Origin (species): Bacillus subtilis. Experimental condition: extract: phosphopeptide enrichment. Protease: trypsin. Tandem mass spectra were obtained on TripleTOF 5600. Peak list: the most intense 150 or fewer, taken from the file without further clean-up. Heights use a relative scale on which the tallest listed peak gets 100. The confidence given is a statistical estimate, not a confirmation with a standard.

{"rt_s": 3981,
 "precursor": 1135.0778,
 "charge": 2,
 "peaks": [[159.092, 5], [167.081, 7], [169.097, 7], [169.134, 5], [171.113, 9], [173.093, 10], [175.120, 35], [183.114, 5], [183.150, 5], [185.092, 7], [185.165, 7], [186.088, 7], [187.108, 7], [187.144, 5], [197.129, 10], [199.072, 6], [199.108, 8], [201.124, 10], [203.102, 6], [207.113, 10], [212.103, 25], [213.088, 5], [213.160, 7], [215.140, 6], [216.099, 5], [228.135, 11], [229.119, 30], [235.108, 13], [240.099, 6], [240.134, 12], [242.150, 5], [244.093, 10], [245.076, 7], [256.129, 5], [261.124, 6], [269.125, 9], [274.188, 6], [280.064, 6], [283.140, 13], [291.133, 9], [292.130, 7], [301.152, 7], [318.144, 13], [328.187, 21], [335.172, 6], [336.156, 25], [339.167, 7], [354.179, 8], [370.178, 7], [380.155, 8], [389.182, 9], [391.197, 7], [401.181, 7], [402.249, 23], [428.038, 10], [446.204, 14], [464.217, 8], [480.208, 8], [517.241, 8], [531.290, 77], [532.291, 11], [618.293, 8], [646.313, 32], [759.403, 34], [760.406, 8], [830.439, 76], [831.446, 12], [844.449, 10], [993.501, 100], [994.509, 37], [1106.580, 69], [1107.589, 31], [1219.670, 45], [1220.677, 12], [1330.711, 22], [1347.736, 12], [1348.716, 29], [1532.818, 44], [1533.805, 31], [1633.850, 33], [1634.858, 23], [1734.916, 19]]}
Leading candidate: TAYAGATTGQQLLYALDEQVR (prob. 99%)
Mods: none; Molecular formula: C99H157N27O34; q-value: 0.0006; Protein match: Succinate dehydrogenase flavoprotein subunit (sdhA, P08065); Protein positions: 124-144; Species: Bacillus subtilis; Precursor neutral mass: 2268.141 Da; Order not fixed by the main ion series: T1-A2, A4-G5, G9-Q10
Peak annotations:
175.120: y1+
274.188: y2+
402.249: y3+
531.290: y4+
646.313: y5+
759.403: y6+
830.439: y7+
993.501: y8+
1106.580: y9+
1219.670: y10+
1347.736: y11+
1532.818: y13+
1633.850: y14+
1734.916: y15+
173.093: b2+
336.156: b3+
464.217: b5+
1330.711: y11-NH3+
318.144: b3-H2O+
389.182: b4-H2O+
446.204: b5-H2O+
517.241: b6-H2O+
618.293: b7-H2O+
185.092: int(TT-H2O)
186.088: int(GQ)
201.124: int(LD-CO)
203.102: int(TT)
207.113: int(AY-CO)
228.135: int(QV)
229.119: int(LD)
235.108: int(AY)
242.150: int(QL)
245.076: int(DE)
292.130: int(YAG)
301.152: int(AGAT)
532.291: y4+ iso1
760.406: y6+ iso1
831.446: y7+ iso1
994.509: y8+ iso1
1107.589: y9+ iso1
1220.677: y10+ iso1
1634.858: y14+ iso1